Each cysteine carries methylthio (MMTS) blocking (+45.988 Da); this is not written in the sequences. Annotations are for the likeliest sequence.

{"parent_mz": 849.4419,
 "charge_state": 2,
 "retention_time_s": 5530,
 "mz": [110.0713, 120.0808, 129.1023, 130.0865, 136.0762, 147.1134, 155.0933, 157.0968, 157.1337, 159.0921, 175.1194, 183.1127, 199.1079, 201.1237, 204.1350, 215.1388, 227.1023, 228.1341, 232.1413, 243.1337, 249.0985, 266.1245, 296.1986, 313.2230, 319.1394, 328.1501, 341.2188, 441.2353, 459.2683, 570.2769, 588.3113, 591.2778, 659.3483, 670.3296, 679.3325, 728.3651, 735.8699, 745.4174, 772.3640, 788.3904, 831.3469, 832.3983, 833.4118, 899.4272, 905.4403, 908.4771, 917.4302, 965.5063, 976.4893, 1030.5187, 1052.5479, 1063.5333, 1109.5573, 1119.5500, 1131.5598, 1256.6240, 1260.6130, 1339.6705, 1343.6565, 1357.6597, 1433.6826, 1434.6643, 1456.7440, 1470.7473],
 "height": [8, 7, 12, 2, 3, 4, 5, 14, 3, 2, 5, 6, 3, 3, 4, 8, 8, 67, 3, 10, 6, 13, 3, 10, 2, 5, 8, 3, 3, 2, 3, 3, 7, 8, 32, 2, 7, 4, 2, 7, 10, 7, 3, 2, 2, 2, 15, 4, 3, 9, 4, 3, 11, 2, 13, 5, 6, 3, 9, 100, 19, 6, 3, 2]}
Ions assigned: 175.12 y1 +R, 232.14 y2 +G, 459.27 y4 +NL, 588.31 y5 +E, 659.35 y6 +A, 788.39 y7 +E, 917.43 y8 +E, 1030.52 y9 +I, 1131.56 y10 +T, 1260.61 y11 +E, 1357.66 y12 +P, 679.33 y12^2, 1470.75 y13 +L, 735.87 y13^2, 157.10 b2 +GV, 228.13 b3 +A, 341.22 b4 +L, 899.43 y8-18, 670.33 y12-18^2, 129.10 a2, 313.22 a4, 199.11 int(PE-28), 215.14 int(TI), 227.10 int(PE), 328.15 int(PET), 441.24 int(LPET), 570.28 int(PETIE)
Sequence: GVALPETIEEAENLGR [0.99]
Modified residues: none
Calculated monoisotopic mass: 1696.8632 Da
Intensity explained: 66%
Cleavages seen: 13 of 15
Measured neutral mass: 1696.869 Da
Stretches of unproven order: G1-V2, N13-L14
Looks chimeric with: EIISFGSGYGGNSLLGK [z=2] - 147.11 y1, 204.14 y2, 243.13 b2, 745.42 y8, 965.51 y10, 1109.56 y12, 1256.62 y13, 1343.66 y14, 1456.74 y15

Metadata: In terms of species, the sample is from Rattus norvegicus. Sample details: strain: BXH6 recombinant inbred; material: liver; genotype: wild type. Proteins were cut into peptides with trypsin. Instrument: Orbitrap Exploris 480 (fragmentation by HCD).